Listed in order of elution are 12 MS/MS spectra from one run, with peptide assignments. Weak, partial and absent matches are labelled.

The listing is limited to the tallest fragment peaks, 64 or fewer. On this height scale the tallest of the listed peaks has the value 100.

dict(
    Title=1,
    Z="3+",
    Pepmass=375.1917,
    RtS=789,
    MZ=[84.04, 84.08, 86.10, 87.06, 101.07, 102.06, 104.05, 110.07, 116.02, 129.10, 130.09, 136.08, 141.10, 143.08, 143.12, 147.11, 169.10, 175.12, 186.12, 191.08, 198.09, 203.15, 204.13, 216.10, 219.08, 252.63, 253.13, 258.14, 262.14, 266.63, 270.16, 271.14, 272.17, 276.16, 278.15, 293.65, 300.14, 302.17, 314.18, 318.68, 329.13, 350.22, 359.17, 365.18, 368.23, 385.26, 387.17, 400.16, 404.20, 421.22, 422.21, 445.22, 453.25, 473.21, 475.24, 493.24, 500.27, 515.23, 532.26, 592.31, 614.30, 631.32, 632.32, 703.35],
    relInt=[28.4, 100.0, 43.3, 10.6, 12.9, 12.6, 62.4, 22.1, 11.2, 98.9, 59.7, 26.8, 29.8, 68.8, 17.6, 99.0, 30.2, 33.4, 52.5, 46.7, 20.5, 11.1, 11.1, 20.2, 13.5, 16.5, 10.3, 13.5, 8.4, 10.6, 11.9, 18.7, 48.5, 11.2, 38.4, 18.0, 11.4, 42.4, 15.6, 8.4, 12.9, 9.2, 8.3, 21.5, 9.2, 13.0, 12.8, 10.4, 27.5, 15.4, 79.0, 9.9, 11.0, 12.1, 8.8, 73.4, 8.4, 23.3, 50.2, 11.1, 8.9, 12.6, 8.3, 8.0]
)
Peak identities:
84.04  Imm-Q-NH3
84.08  Imm-K-NH3
101.07  Imm-Q
104.05  Imm-M
129.10  y1-H2O
130.09  y1-NH3
147.11  y1
191.08  a2
198.09  AGS-H2O internal
216.10  AGS internal
219.08  b2
266.63  b4²⁺
278.15  y2
314.18  K[Carbamidomethyl]Q internal
365.18  y3
387.17  b3-NH3
404.20  b3
422.21  y4
445.22  MK[Carbamidomethyl]Q internal
453.25  y8²⁺
475.24  y5-H2O
493.24  y5
515.23  b4-NH3
532.26  b4
592.31  y6
614.30  b5-NH3
631.32  b5
703.35  y7-NH3
Peptide candidates: {"SMK[Carbamidomethyl]QVAGSMK": "75%"}

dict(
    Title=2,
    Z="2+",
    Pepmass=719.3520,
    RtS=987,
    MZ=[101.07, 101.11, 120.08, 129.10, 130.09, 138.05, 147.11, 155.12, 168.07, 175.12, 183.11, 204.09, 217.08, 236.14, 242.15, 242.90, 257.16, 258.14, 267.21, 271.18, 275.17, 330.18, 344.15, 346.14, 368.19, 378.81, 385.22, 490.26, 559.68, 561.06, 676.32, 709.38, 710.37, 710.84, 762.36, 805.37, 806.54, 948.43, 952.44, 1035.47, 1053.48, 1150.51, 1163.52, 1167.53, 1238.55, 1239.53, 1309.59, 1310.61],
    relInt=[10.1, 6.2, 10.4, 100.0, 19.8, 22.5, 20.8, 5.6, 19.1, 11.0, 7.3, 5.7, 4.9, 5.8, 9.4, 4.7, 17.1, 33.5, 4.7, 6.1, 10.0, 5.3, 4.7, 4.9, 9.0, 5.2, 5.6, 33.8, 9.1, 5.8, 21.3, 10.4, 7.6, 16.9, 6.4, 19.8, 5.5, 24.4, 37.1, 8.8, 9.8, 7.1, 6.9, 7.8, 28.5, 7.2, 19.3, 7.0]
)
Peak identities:
101.07  Imm-Q
101.11  a1
120.08  Imm-F
129.10  y1-H2O
130.09  y1-NH3
147.11  y1
183.11  b2-NH3
257.16  y2-H2O
258.14  y2-NH3
271.18  b3
275.17  y2
368.19  b4-NH3
385.22  b4
490.26  y4
676.32  y6
710.84  precursor-NH3²⁺
762.36  b7
805.37  y7
948.43  b9
952.44  y8
1035.47  b10
1053.48  y9
1150.51  y10-NH3
1163.52  b11
1167.53  y10
1238.55  y11
1309.59  y12
Peptide candidates: {"KAANTFEADSQQK": "75%"}

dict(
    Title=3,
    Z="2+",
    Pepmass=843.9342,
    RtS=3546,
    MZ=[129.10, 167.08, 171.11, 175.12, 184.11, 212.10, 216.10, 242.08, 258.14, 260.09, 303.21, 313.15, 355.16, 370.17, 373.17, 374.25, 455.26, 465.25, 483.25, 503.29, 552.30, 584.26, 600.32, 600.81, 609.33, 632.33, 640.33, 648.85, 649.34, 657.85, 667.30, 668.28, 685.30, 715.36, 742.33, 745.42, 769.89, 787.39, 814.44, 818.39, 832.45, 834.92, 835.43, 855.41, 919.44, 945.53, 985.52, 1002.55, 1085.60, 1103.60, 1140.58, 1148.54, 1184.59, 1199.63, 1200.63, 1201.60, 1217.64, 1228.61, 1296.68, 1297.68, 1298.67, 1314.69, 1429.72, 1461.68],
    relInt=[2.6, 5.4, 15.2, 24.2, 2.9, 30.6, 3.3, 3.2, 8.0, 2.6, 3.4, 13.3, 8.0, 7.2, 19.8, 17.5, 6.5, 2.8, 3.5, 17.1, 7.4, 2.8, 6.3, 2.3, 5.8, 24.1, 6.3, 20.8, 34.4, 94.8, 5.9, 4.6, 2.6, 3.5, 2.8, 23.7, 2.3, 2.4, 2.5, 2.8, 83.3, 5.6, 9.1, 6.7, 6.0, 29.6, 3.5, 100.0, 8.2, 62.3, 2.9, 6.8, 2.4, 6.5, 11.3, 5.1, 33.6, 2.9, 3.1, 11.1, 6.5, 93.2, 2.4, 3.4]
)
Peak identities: no assignments
Peptide candidates: none found

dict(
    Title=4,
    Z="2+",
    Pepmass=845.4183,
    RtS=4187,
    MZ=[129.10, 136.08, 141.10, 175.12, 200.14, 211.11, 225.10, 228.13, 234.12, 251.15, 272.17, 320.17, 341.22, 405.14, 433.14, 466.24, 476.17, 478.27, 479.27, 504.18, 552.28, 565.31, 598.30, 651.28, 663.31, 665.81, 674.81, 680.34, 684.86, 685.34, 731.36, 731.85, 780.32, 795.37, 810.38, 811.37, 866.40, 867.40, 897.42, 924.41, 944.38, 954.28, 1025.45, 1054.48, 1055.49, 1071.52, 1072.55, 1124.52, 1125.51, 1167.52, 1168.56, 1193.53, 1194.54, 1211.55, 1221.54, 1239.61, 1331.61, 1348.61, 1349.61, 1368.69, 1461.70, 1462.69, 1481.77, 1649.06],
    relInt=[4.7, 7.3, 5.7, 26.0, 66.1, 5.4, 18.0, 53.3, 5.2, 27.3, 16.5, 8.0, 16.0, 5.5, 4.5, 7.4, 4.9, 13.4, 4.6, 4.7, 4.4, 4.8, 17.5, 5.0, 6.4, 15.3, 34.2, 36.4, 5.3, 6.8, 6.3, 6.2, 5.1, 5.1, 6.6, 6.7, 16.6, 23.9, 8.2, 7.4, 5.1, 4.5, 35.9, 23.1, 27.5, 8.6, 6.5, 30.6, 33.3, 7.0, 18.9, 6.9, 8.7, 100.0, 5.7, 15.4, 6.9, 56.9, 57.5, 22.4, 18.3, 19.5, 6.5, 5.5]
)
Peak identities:
175.12  y1
200.14  a2
211.11  b2-NH3
225.10  HS internal
228.13  b2
251.15  IH internal
341.22  b3
478.27  b4
552.28  y4
565.31  b5
663.31  y5-NH3
665.81  y11-H2O²⁺
674.81  y11²⁺
680.34  y5
731.36  y12²⁺
795.37  y6
924.41  y7
1025.45  y8
1124.52  y9
1193.53  y10-H2O
1194.54  y10-H2O+i
1211.55  y10
1348.61  y11
1349.61  y11+i
1461.70  y12
1462.69  y12+i
Peptide candidates: {"NIIHSVTEDQFTER picked at isotope +1": "99%"}

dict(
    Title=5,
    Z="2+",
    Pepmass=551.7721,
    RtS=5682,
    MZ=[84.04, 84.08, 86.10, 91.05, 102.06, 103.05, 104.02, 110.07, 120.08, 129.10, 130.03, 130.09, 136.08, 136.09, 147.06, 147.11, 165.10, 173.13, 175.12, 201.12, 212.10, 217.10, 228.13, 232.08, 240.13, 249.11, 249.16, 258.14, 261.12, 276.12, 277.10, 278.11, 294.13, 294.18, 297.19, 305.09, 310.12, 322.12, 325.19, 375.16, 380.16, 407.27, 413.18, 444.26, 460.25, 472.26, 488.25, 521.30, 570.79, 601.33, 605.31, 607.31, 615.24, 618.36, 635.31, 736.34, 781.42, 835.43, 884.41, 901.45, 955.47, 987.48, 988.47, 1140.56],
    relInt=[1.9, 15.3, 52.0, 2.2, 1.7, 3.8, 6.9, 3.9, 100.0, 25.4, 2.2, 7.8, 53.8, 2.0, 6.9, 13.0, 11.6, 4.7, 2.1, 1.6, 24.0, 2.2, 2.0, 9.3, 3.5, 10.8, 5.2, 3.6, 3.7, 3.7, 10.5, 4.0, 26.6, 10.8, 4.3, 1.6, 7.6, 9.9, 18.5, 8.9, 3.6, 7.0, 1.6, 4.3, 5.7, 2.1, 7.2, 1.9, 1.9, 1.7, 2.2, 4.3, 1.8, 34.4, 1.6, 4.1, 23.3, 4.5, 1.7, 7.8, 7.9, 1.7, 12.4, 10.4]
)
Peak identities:
84.08  Imm-K-NH3
86.10  Imm-L/I
120.08  Imm-F
129.10  y1-H2O
130.09  y1-NH3
136.08  Imm-Y
147.11  y1
212.10  PN internal
228.13  NI internal
261.12  YP internal
294.13  a2
294.18  y2
322.12  b2
325.19  PNI internal
375.16  YPN internal
407.27  y3
472.26  PNIF internal
488.25  YPNI internal
521.30  y4
601.33  y5-NH3
618.36  y5
781.42  y6
955.47  y7
Peptide candidates: {"FC[Propionamide]YPNIFK": "90%"}

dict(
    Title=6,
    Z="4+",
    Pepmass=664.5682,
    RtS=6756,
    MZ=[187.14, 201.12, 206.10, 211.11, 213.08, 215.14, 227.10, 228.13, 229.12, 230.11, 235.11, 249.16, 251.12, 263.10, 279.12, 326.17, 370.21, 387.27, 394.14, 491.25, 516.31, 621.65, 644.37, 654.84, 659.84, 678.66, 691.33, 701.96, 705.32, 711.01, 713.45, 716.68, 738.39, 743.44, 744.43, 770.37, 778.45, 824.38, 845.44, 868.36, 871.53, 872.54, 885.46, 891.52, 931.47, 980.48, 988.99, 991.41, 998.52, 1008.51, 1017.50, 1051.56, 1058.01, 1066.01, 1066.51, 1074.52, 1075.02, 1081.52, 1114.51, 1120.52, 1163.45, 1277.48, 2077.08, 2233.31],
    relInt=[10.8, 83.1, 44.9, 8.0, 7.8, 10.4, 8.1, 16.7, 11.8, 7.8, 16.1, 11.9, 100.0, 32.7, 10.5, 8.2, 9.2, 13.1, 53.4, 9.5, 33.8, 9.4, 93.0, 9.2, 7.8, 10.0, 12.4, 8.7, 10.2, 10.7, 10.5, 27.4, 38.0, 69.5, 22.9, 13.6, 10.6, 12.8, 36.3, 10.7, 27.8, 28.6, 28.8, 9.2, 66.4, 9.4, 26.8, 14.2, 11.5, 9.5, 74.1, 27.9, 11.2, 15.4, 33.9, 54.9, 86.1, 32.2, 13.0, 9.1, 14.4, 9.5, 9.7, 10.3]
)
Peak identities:
201.12  DL-CO internal
228.13  LN internal
229.12  DL internal
235.11  FD-CO internal
251.12  a2
263.10  FD internal
279.12  b2
387.27  y3
394.14  b3
516.31  y4
644.37  y5
678.66  y18³⁺
716.68  y19³⁺
738.39  y12²⁺
743.44  y6
845.44  y14²⁺
871.53  y7
931.47  y16²⁺
980.48  y17-NH3²⁺
988.99  y17²⁺
1017.50  y18²⁺
1074.52  y19²⁺
1075.02  y19²⁺+i
Peptide candidates: {"MFDLNGDGDVDRGEFDKVQEIVR picked at isotope +1": "85%", "MFDLN[Deamidated]GDGDVDRGEFDKVQEIVR": "10%"}
The extra dalton could be deamidation or an isotope peak.

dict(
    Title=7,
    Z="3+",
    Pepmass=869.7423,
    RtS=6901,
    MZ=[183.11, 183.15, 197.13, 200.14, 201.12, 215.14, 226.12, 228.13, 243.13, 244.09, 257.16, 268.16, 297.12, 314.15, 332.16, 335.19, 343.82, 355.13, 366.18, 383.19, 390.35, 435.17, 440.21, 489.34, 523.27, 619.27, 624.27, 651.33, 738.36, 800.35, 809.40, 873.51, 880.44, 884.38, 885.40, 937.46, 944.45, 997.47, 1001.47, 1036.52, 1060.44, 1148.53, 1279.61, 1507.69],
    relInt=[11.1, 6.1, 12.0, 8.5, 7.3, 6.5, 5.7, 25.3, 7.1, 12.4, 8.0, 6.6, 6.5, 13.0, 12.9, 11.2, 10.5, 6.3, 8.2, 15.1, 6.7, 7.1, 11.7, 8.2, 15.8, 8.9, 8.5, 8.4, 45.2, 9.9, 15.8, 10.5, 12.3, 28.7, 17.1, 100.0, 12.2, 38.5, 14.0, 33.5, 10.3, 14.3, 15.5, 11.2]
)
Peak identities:
183.11  b2-H2O
197.13  PV internal
201.12  b2
228.13  GAV internal
244.09  ADG internal
268.16  PVA internal
314.15  b3-H2O
332.16  b3
335.19  y3
383.19  PVAD internal
435.17  TMMA internal
440.21  PVADG internal
523.27  y5
651.33  y6
738.36  y7
809.40  y8
880.44  y9
937.46  y10
1036.52  y11
1060.44  b9
1279.61  y14
Peptide candidates: {"VTMMASYFEPVADGAVGAASQSTTSK picked at isotope +1": "90%"}

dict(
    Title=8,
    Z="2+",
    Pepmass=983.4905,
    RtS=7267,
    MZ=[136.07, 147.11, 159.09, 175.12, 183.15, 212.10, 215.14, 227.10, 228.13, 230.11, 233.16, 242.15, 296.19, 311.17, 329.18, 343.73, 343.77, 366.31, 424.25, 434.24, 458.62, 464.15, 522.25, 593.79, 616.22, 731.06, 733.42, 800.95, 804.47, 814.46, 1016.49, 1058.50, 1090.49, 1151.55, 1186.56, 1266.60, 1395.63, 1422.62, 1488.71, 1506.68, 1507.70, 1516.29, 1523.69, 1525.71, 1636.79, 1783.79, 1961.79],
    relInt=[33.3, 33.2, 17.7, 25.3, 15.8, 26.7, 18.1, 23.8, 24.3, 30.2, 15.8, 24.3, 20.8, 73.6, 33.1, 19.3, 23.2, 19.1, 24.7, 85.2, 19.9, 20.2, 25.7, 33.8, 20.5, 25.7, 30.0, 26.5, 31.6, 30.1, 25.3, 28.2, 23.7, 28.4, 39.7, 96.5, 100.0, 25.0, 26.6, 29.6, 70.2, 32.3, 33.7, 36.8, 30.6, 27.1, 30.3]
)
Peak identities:
147.11  y1
212.10  GAT-H2O internal
215.14  TI internal
228.13  b3
230.11  GAT internal
242.15  IQ internal
311.17  b4-H2O
329.18  b4
424.25  b5-H2O
434.24  y4
733.42  y7
1266.60  y12
1395.63  y13
1506.68  y14-NH3
1507.70  y14-NH3+i
1523.69  y14
1636.79  y15
Peptide candidates: {"VGATIQEDMSEASLVMGVK picked at isotope +1": "99%"}

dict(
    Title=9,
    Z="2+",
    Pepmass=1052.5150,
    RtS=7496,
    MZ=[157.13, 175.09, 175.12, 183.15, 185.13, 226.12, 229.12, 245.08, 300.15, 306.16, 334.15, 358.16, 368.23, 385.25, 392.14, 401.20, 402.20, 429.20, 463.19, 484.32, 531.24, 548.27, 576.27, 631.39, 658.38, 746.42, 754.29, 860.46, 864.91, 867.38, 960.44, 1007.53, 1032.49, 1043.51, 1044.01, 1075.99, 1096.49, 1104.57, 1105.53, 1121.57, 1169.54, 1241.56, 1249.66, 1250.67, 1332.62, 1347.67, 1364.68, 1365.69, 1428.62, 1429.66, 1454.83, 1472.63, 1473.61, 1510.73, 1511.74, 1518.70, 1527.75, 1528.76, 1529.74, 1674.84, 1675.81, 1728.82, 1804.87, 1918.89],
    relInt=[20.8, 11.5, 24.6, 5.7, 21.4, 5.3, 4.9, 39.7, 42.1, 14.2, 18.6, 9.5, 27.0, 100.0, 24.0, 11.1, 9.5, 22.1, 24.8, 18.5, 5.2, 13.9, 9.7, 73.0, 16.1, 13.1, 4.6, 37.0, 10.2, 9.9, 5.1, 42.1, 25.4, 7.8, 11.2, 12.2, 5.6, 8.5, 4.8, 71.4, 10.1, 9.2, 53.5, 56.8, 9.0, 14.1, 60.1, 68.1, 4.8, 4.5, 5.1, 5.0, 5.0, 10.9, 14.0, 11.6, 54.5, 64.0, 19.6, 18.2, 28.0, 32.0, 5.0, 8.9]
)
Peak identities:
157.13  a2
175.12  y1
185.13  b2
229.12  LD internal
245.08  DE internal
300.15  b3
358.16  LDE internal
368.23  y3-NH3
385.25  y3
392.14  DEF internal
401.20  a4
429.20  b4
484.32  y4
548.27  a5
576.27  b5
631.39  y5
746.42  y6
860.46  y7
1007.53  y8
1096.49  b9
1121.57  y9
1249.66  y10
1250.67  y10+i
1347.67  y11-NH3
1364.68  y11
1365.69  y11+i
1472.63  b12
1510.73  y12-NH3
1511.74  y12-NH3+i
1527.75  y12
1528.76  y12+i
1918.89  y15
Peptide candidates: {"ALDEFYDKNFNDFVPLR picked at isotope +1": "99%"}

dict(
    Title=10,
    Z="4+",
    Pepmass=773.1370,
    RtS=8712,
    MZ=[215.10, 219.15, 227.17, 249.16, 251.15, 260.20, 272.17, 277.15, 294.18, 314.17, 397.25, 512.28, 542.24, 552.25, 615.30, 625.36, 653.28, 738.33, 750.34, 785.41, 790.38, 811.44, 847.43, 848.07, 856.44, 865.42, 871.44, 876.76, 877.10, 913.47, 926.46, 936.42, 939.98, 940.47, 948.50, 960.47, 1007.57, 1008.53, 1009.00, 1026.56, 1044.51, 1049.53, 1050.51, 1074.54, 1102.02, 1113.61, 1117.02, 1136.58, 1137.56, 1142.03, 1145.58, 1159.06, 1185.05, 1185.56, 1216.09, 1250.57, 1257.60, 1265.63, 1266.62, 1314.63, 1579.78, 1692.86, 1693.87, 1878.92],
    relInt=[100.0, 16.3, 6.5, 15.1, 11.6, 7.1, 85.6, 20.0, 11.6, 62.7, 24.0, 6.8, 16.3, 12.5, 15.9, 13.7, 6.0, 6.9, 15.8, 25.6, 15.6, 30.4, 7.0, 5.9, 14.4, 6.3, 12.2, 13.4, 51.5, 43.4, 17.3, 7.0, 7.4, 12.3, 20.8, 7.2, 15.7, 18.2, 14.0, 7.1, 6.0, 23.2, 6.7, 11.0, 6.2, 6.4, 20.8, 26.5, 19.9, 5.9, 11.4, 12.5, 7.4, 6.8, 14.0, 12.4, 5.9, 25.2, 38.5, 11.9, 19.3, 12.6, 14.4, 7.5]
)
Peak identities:
215.10  b2
260.20  y2
314.17  b3
397.25  y3
512.28  y4
542.24  PTIDD internal
625.36  y5
811.44  y6
876.76  y22³⁺
877.10  y22³⁺+i
939.98  y15²⁺
940.47  y15²⁺+i
948.50  y7
1136.58  y9
1159.06  y19²⁺
1257.60  y21-NH3²⁺
1265.63  y10
1314.63  y22²⁺
1579.78  y13
1692.86  y14
1693.87  y14+i
1878.92  y15
Peptide candidates: {"DVVFPTIDDAHWLSNIESTHWLDHIK picked at isotope +1": "80%", "DVVFPTIDDAHWLSN[Deamidated]IESTHWLDHIK": "5%"}
The extra dalton could be deamidation or an isotope peak.

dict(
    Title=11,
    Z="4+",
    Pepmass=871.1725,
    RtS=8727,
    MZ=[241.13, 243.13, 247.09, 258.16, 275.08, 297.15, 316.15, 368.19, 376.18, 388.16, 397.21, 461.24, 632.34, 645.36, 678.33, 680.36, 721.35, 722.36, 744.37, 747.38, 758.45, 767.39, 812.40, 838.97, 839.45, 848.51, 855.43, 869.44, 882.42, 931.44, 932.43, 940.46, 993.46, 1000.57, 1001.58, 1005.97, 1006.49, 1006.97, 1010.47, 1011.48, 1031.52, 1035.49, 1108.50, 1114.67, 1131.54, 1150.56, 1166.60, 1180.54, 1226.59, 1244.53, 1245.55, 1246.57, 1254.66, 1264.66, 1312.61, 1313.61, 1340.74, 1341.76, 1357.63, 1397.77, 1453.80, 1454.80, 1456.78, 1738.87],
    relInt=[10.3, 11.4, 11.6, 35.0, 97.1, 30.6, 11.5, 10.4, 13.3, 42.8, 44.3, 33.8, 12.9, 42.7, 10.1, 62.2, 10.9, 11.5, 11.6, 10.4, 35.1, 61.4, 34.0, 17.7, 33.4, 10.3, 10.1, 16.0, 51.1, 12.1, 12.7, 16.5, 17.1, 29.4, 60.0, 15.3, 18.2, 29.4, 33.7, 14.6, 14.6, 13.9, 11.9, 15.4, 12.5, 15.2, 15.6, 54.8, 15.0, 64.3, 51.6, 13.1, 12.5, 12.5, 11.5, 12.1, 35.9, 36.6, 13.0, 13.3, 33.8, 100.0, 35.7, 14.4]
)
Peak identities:
247.09  a2
275.08  b2
376.18  IFD internal
388.16  b3
397.21  y3
680.36  y6
767.39  y7
812.40  b13²⁺
882.42  y8
940.46  b16-NH3²⁺
993.46  y9-NH3
1005.97  b17²⁺
1010.47  y9
1180.54  y11-CH4SO
1226.59  b10
1244.53  y11
1357.63  y12
1738.87  b14
Peptide candidates: {"NC[Carbamidomethyl]IFDLVNIHLFHDASNIISM[Oxidation]QDSPSVYSK picked at isotope +1": "90%"}

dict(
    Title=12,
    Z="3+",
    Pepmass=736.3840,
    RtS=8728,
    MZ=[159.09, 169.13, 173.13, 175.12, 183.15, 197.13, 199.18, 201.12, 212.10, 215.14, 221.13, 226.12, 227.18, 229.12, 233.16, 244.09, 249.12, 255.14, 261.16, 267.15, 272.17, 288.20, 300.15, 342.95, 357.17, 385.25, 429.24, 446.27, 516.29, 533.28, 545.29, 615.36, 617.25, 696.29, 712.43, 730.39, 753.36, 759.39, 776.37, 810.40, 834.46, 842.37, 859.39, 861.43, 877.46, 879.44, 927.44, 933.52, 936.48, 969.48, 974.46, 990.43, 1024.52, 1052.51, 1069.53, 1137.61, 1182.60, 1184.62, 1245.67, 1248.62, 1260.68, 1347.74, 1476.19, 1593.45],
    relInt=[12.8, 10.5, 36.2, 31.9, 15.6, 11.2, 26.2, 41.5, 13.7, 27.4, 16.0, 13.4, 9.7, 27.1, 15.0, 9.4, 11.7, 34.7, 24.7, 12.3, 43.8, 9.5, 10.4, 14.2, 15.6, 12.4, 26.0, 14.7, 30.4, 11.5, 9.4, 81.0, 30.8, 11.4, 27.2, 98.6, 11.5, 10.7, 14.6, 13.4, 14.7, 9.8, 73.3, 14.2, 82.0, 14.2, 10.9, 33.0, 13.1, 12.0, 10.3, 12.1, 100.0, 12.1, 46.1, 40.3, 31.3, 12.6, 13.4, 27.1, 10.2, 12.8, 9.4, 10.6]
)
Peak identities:
175.12  y1
199.18  IL-CO internal
212.10  NP internal
226.12  b2-NH3
227.18  IL internal
233.16  LF-CO internal
255.14  y2-NH3
261.16  LF internal
272.17  y2
385.25  y3
516.29  y4
615.36  y5
617.25  PNFEE internal
730.39  y6
842.37  b7-NH3
859.39  b7
877.46  y7
1024.52  y8
1052.51  b9-NH3
1069.53  b9
1137.61  y9
1182.60  b10
1347.74  y11
Peptide candidates: {"KNPNFEEPILFFDVMLPR picked at isotope +1": "99%"}

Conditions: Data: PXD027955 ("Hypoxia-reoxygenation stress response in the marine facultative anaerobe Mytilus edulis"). The sample is from Mytilus edulis. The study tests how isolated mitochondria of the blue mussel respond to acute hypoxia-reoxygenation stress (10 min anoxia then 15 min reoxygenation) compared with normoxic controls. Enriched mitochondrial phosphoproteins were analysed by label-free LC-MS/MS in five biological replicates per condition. Sample details: material: digestive gland mitochondria; extract: phosphoprotein enrichment; treatment: hypoxia-reoxygenation (10 min anoxia, 15 min reoxygenation). Protein digestion was performed with trypsin. Data were collected on Q Exactive.